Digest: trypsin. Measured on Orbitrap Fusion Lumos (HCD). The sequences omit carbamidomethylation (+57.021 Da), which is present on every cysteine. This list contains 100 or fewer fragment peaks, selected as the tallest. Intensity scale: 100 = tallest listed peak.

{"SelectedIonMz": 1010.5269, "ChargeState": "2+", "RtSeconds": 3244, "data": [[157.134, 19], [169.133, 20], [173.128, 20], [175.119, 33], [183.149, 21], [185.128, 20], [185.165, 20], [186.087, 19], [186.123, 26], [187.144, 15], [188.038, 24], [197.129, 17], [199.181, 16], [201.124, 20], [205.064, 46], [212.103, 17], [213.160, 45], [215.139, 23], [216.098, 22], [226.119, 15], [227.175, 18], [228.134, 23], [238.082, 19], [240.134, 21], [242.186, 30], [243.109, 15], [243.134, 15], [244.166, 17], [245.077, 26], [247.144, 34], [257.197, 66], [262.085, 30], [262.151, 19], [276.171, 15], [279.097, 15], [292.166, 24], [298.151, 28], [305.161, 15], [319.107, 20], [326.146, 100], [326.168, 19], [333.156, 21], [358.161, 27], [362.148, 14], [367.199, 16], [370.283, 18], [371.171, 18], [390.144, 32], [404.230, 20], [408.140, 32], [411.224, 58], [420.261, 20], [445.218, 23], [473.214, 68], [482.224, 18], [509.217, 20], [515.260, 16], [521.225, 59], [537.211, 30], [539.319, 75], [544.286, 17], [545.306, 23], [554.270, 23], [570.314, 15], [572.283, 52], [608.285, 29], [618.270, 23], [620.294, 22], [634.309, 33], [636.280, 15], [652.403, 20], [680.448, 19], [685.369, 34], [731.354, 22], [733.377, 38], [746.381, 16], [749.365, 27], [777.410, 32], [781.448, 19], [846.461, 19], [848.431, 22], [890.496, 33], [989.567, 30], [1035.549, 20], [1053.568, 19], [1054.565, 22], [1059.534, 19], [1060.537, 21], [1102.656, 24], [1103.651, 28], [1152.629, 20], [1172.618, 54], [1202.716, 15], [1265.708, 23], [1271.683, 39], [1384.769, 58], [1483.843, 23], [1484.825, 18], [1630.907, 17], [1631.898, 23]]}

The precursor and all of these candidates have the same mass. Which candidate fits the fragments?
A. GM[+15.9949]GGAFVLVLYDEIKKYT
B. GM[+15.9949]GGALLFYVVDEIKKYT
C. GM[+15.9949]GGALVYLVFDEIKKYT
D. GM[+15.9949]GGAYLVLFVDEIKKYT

Answer: A

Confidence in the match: 99%
Explained peaks: 186.09 [internal-GGA], 205.06 [b2], 262.09 [b3], 319.11 [b4], 326.15 [b5-64], 333.16 [internal-GGAF], 358.16 [internal-DEI], 362.15 [a5], 370.28 [internal-IKK], 390.14 [b5], 408.14 [internal-YDE], 411.22 [y3], 420.26 [internal-KKY], 473.21 [b6-64], 509.22 [a6], 521.23 [internal-LYDE], 537.21 [b6], 539.32 [y4], 572.28 [b7-64], 608.29 [a7], 618.27 [b7-18], 636.28 [b7], 652.40 [y5], 685.37 [b8-64], 731.35 [b8-18], 749.37 [b8], 781.45 [y6], 848.43 [b9], 1059.53 [y8], 1060.54 [y8 iso1], 1172.62 [y9], 1271.68 [y10], 1384.77 [y11], 1483.84 [y12], 1630.91 [y13], 1631.90 [y13 iso1]